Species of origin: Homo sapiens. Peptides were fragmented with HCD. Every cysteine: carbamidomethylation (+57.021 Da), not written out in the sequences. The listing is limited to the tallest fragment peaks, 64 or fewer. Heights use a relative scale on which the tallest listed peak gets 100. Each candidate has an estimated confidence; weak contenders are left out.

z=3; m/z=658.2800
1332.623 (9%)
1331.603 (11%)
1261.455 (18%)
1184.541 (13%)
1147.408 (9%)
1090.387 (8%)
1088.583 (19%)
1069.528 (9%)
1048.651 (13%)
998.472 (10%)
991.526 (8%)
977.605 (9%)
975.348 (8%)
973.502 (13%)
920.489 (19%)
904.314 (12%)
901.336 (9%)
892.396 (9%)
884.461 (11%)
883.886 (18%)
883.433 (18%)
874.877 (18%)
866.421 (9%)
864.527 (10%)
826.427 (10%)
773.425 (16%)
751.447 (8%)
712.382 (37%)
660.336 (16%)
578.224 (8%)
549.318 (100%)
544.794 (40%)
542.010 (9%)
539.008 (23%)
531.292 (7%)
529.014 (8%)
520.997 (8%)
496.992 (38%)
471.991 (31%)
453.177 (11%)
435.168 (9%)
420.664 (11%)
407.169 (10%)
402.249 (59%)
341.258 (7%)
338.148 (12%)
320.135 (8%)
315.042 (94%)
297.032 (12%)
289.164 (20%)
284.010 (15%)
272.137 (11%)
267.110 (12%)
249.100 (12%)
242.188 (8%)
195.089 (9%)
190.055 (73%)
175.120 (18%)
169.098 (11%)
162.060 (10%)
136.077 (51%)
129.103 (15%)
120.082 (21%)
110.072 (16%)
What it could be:
  (+42.01)-M(+15.99)EEGHFDADGNYFLNR	99%
Modified residues: acetylation on the N-terminus and oxidation on M1 | Chemical formula: C85H117N23O30S | Calculated monoisotopic mass: 1971.8057 Da | Intensity explained: 48% | Species: Homo sapiens | Neutral mass: 1971.818 Da | Order taken from the database: E2-H5
What each peak is: imm(H) at 110.072; imm(F) at 120.082; imm(Y) at 136.077; a1 at 162.060; y1 at 175.120; b1 at 190.055; internal GH at 195.089; y2-NH3 at 272.137; y2 at 289.164; y3 at 402.249; internal EEGH at 453.177; y4 at 549.318; b5-CH4SO at 578.224; y5 at 712.382; y6 at 826.427; y7-NH3 at 866.421; y15-NH3²⁺ at 883.886; y15²⁺ at 892.396; b7 at 904.314; y8 at 998.472; b9 at 1090.387; b10 at 1147.408; y10 at 1184.541; b11 at 1261.455; y11 at 1331.603